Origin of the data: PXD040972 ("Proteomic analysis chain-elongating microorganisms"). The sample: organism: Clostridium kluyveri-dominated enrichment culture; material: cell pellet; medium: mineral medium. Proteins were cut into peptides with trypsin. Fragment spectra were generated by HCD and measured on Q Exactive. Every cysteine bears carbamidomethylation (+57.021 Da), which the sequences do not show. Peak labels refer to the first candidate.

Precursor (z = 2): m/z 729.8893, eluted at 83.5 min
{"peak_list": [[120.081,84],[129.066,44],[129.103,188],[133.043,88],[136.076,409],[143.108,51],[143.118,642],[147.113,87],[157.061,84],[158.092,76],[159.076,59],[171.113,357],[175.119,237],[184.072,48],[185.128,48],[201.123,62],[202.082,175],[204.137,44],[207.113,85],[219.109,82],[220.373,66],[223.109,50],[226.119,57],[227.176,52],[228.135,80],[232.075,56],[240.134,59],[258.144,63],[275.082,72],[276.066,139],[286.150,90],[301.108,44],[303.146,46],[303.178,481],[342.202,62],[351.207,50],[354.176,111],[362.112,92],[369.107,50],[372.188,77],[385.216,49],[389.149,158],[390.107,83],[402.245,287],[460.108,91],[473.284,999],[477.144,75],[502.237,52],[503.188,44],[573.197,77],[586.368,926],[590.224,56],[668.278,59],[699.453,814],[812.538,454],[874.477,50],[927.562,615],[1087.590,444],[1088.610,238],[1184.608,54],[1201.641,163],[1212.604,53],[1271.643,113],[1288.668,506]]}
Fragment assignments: 129.066 GA internal; 133.043 immonium C(cam); 143.118 a2; 158.092 y1-17; 171.113 b2; 175.119 y1; 184.072 SN-18 internal; 185.128 IA internal; 202.082 SN internal; 227.176 LL internal; 228.135 AVG internal; 240.134 b3-18; 258.144 b3; 275.082 NC internal; 276.066 CD internal; 286.150 y3-17; 303.178 y3; 342.202 DLL internal; 354.176 b4-18; 362.112 SNC internal; 372.188 b4; 385.216 y4-17; 389.149 CDL internal; 390.107 NCD internal; 402.245 y4; 473.284 y5; 477.144 SNCD internal; 502.237 CDLL internal; 586.368 y6; 699.453 y7; 812.538 y8; 927.562 y9; 1087.590 y10; 1184.608 y11-17; 1201.641 y11; 1271.643 y12-17; 1288.668 y12
Matches:
1. AVSNCDLLIAVGAR (confidence 0.99)
Modifications: only the fixed ones | Calculated mass: 1457.7660 Da | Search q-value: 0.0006 | Precursor neutral mass: 1457.764 Da | Residues whose order the peaks leave open: A1-V2, G12-A13